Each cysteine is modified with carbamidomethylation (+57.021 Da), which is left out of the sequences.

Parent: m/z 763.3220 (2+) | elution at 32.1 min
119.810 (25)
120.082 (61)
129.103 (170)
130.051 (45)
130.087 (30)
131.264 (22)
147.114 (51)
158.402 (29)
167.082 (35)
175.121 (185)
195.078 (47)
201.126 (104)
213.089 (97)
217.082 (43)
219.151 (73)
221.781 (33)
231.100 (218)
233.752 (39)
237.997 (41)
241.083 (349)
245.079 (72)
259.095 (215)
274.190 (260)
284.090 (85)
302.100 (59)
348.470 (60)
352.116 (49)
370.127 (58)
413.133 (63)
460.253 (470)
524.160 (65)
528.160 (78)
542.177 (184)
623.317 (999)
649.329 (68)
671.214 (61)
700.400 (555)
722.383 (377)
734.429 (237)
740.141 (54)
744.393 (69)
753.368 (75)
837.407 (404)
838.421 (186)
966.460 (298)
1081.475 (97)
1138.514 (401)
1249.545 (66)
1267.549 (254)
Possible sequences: {"EEEGDEDVYGEVR": "99%"}
PTMs: none
Calculated mass: 1524.6216 Da
Precursor error: +5.1 ppm
Bonds covered: 10 of 12
Protein: U5 small nuclear ribonucleoprotein 200 kDa helicase (SNRNP200, O75643)
Location: 209-221
Precursor neutral mass: 1524.629 Da
Residues the ladder does not order: G10-E11
Fragment assignments: 175.121 (y1), 217.082 (int(DE-28)), 231.100 (a2), 241.083 (b2-18), 245.079 (int(DE)), 259.095 (b2), 274.190 (y2), 284.090 (int(EGD-18)), 302.100 (int(EGD)), 370.127 (b3-18), 460.253 (y4), 542.177 (b5-18), 623.317 (y5), 671.214 (b6-18), 722.383 (y6), 837.407 (y7), 966.460 (y8), 1081.475 (y9), 1138.514 (y10), 1249.545 (y11-18), 1267.549 (y11)

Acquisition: Sampled organism(s): Homo sapiens. Spectra were acquired by HCD fragmentation.